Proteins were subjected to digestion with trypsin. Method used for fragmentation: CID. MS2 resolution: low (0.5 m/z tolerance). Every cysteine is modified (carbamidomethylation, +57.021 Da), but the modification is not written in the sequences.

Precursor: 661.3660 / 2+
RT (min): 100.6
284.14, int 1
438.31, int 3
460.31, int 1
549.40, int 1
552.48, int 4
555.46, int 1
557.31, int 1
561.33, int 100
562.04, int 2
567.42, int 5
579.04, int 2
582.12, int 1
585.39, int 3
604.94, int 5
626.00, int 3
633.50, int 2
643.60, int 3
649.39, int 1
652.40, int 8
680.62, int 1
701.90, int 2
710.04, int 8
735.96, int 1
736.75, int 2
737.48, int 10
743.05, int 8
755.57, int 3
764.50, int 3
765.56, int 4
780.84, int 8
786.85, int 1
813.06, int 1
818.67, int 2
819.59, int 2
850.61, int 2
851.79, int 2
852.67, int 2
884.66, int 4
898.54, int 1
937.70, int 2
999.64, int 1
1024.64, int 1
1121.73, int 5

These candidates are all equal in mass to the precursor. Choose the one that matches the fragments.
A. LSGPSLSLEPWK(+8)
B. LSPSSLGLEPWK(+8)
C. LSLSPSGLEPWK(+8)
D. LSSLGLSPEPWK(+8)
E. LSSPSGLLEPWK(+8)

Option B, LSPSSLGLEPWK(+8).

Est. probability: 0.99
Labelled peaks:
- 438.31: y3
- 552.48: y10-H2O++
- 561.33: y10++
- 585.39: b6
- 604.94: y11++
- 652.40: precursor-H2O++
- 737.48: y6
- 755.57: b8
- 850.61: y7
- 884.66: b9
- 1121.73: y10